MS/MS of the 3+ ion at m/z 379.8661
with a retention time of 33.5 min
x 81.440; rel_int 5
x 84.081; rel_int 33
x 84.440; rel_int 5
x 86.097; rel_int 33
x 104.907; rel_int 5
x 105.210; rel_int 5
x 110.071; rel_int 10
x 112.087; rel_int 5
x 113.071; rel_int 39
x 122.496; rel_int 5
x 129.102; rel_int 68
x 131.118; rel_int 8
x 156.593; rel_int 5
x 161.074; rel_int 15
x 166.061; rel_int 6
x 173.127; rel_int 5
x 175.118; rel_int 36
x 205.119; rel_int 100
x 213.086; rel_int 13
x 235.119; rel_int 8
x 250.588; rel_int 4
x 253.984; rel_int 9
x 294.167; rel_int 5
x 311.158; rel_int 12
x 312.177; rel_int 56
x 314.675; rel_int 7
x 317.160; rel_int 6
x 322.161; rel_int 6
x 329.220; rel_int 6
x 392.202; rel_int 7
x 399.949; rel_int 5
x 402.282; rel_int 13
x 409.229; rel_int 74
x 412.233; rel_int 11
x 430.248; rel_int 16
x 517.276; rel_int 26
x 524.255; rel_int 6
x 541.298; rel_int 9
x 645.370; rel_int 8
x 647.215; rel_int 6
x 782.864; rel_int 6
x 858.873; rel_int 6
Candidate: GMKLSPDPHR (confident, 99%)
Modifications: none
Share of listed intensity explained: 68%
Backbone bonds with an ion: 7 of 9
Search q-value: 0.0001
Order not fixed by the main ion series: G1-K3
Peak labels:
y1 175.118
y2 312.177
y2++ 156.593
y3 409.229
y3++ 205.119
y4 524.255
y5++ 311.158
b3 317.160
b4 430.248
b5 517.276
y2-H2O 294.167
y3-NH3 392.202
b4-H2O 412.233
a2 161.074
internal PD 213.086
internal PH 235.119
internal KLS 329.220
imm K-NH3 84.081
imm L/I 86.097
imm H 110.071
imm R-NH3 112.087

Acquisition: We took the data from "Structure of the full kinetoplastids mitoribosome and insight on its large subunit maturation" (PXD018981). The study covers Leishmania tarentolae and Trypanosoma cruzi cruzi. The digestion used trypsin. The instrument was Q Exactive.